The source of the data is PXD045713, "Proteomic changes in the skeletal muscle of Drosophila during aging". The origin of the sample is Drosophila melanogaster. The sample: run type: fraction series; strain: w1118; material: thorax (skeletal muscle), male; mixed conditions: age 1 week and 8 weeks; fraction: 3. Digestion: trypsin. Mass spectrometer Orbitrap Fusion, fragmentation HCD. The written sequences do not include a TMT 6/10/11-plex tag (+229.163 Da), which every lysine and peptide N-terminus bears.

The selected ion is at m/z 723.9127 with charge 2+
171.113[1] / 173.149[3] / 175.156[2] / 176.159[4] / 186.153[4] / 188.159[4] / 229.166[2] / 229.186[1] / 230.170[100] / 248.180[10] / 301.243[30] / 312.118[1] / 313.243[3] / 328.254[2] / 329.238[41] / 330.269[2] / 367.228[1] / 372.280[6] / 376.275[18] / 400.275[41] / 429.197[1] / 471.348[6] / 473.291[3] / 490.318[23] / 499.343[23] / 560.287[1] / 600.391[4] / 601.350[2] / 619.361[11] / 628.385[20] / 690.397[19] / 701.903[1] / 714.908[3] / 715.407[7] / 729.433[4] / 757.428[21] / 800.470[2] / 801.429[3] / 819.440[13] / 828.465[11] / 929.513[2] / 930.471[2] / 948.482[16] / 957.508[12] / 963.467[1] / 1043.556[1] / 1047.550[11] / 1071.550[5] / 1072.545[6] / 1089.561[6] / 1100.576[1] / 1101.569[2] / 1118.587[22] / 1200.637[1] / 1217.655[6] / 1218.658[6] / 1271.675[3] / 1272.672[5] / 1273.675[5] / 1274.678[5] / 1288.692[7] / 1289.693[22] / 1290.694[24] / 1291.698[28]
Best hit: VAVEEAENK - very high
Calculated monoisotopic mass: 1445.8132 Da
Precursor mass error: -1.6 ppm
Source protein: Stretchin-Mlck, isoform U (Strn-Mlck, A0A0B4KG35)
Location: 6630-6638
Precursor neutral mass: 1445.811 Da
Labelled peaks: 230.170 cleaved tag; 400.275 b2; 329.238 b1; 301.243 a1; 490.318 y2; 499.343 b3; 1118.587 y8; 757.428 b5; 628.385 b4; 690.397 y4; 376.275 y1; 948.482 y6; 819.440 y5; 957.508 b7; 828.465 b6; 1047.550 y7; 619.361 y3; 471.348 a3; 372.280 a2; 1071.550 b8; 729.433 a5; 600.391 a4; 714.908 p-18^2; 473.291 y2-17; 801.429 y5-18; 930.471 y6-18; 929.513 a7; 1101.569 y8-17; 800.470 a6; 601.350 y3-18; 1100.576 y8-18; 171.113 AV internal; 1043.556 a8; 429.197 AVEE internal